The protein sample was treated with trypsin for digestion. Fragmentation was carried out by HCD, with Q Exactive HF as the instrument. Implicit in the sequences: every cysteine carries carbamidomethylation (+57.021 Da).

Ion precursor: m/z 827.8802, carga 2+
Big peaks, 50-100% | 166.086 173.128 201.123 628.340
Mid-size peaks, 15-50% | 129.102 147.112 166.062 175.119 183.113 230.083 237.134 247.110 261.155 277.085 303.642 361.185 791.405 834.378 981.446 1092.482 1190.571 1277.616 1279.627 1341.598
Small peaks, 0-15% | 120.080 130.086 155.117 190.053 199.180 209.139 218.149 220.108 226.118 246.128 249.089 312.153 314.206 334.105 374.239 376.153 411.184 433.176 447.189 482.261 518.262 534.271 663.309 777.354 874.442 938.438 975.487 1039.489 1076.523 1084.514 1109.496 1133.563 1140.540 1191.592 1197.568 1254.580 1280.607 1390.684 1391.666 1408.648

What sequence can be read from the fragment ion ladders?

Precursor m/z 827.8802 at 2+ works out to 1653.746 Da neutral mass.

y fragments, read from the C-terminus, starting with one water and one proton (19.018):
y1 147.112: +128.094 = K
y2 261.155: +114.043 = N
y3 374.239: +113.084 = L/I
y4 534.271: +160.032 = C(+57.02)
y5 663.309: +129.038 = E
y6 777.354: +114.045 = N
y7 834.378: +57.024 = G
y8 981.446: +147.068 = F
y9 1109.496: +128.050 = Q
y? 1408.648: +299.152 = a gap that may be L/I + W (this step gives no order)
Beyond the last y ion, up to the whole peptide (MH+): 246.11 = a gap that may be M(+15.99) + V (this step gives no order)

The b-ion series, read from the N-terminus, with a start of 1.007 (one proton):
b2 247.110: +246.103 = a gap that may be M(+15.99) + V (this step gives no order)
b3 376.153: +129.043 = E
b4 433.176: +57.023 = G

From b 433.176, y 1109.496 and the neutral mass: 113.09 = L/I

These steps get as far as <246.103>EGLQFGNECLNK, leaving the gaps open. L is written for L/I.

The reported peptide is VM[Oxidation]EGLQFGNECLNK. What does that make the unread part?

246.103 Da is VM[Oxidation], whose residues add up to 246.104.
Whole peptide: calculated 1653.749 Da, measured 1653.746.

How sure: 99%
What each peak is: 981.446 is y8, 247.110 is b2, 834.378 is y7, 129.102 is y1-H2O, 261.155 is y2, 147.112 is y1, 1092.482 is y9-NH3, 183.113 is b2-CH4SO, 433.176 is b4, 534.271 is y4, 334.105 is internal M[Oxidation]EG, 1408.648 is y12, 1109.496 is y9, 130.086 is y1-NH3, 376.153 is b3, 374.239 is y3, 120.080 is immonium F, 663.309 is y5, 777.354 is y6, 312.153 is b3-CH4SO, 447.189 is internal M[Oxidation]EGL, 482.261 is b5-CH4SO